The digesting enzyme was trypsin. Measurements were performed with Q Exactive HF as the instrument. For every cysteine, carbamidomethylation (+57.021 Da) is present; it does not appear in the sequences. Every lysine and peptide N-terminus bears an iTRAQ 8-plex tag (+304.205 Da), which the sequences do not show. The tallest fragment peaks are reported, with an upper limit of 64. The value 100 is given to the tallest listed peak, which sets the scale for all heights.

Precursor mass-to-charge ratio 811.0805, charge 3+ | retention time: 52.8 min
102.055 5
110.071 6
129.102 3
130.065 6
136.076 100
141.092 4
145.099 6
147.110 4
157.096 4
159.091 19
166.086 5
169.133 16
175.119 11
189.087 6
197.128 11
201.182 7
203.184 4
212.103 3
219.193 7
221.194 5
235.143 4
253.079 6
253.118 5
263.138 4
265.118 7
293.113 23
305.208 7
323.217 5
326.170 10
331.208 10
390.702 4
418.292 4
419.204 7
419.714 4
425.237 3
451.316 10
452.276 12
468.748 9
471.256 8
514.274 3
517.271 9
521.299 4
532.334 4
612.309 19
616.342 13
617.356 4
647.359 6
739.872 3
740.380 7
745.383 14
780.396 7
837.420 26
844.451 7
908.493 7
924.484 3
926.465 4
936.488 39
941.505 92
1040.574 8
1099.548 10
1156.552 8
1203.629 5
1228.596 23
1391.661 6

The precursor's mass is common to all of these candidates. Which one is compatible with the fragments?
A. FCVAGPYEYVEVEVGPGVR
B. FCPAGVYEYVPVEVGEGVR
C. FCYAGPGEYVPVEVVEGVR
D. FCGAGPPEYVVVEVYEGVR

Choice B, FCPAGVYEYVPVEVGEGVR.

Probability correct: 99%
Assignments:
ion	m/z
y1	175.119
y3	331.208
y5	517.271
y6	616.342
y7	745.383
y8	844.451
y9	941.505
y9(2+)	471.256
y10	1040.574
y11	1203.629
b1	452.276
b2	612.309
b4	780.396
b5	837.420
b6	936.488
b7	1099.548
b8	1228.596
b9	1391.661
y9-NH3	924.484
a6	908.493
internal GV-CO	129.102
internal GV	157.096
internal VP-CO	169.133
internal VP	197.128
internal VY-CO	235.143
internal VY	263.138
internal YE-CO	265.118
internal YE	293.113
internal PVE	326.170
internal VPVE	425.237
immonium E	102.055
immonium Y	136.076